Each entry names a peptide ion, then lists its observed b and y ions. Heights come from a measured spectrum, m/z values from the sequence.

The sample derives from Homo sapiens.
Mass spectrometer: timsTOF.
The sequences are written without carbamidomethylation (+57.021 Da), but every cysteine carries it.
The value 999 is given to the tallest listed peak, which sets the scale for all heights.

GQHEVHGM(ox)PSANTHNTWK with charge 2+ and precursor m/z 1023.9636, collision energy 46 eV
  452.189 : 718 b_4
  548.283 : 324 y_4
  551.257 : 999 b_5
  685.342 : 464 y_5
  688.316 : 689 b_6
  745.338 : 844 b_7
  1359.611 : 732 y_12

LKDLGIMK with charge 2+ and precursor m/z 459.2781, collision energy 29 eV
  357.213 : 321 b_3
  391.237 : 146 y_3
  448.259 : 266 y_4
  527.319 : 386 b_5
  561.343 : 999 y_5
  640.403 : 214 b_6
  676.370 : 501 y_6
  771.443 : 197 b_7
  804.465 : 544 y_7

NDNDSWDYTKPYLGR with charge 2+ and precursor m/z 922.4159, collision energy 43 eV
  232.140 : 412 y_2
  345.224 : 706 y_3
  459.147 : 183 b_4
  508.288 : 733 y_4
  546.179 : 962 b_5
  605.341 : 999 y_5
  732.258 : 394 b_6
  733.436 : 211 y_6
  834.483 : 669 y_7
  847.285 : 559 b_7
  997.547 : 211 y_8
  1010.349 : 440 b_8
  1112.573 : 632 y_9
  1298.653 : 110 y_10

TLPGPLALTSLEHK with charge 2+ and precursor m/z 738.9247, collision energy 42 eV
  526.298 : 100 y_4
  613.330 : 444 y_5
  650.387 : 721 b_7
  714.378 : 833 y_6
  827.462 : 289 y_7
  898.499 : 999 y_8
  1011.583 : 244 y_9
  1108.636 : 588 y_10
  1165.658 : 866 y_11
  1262.710 : 488 y_12

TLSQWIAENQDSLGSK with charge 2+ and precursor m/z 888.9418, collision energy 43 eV
  215.139 : 180 b_2
  291.166 : 440 y_3
  404.250 : 80 y_4
  430.230 : 246 b_4
  491.282 : 310 y_5
  606.309 : 659 y_6
  616.309 : 423 b_5
  729.393 : 330 b_6
  734.368 : 453 y_7
  800.430 : 146 b_7
  848.411 : 446 y_8
  929.473 : 236 b_8
  977.453 : 779 y_9
  1048.491 : 999 y_10
  1161.575 : 303 y_11
  1347.654 : 293 y_12
  1562.745 : 153 y_14

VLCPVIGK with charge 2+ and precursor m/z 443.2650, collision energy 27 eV
  317.218 : 351 y_3
  416.287 : 282 y_4
  470.243 : 305 b_4
  513.340 : 449 y_5
  569.312 : 83 b_5
  673.370 : 999 y_6
  786.454 : 338 y_7

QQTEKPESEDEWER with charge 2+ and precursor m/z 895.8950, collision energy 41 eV
  487.215 : 797 b_4
  950.385 : 645 y_7
  1079.428 : 519 y_8
  1176.480 : 468 y_9
  1304.575 : 999 y_10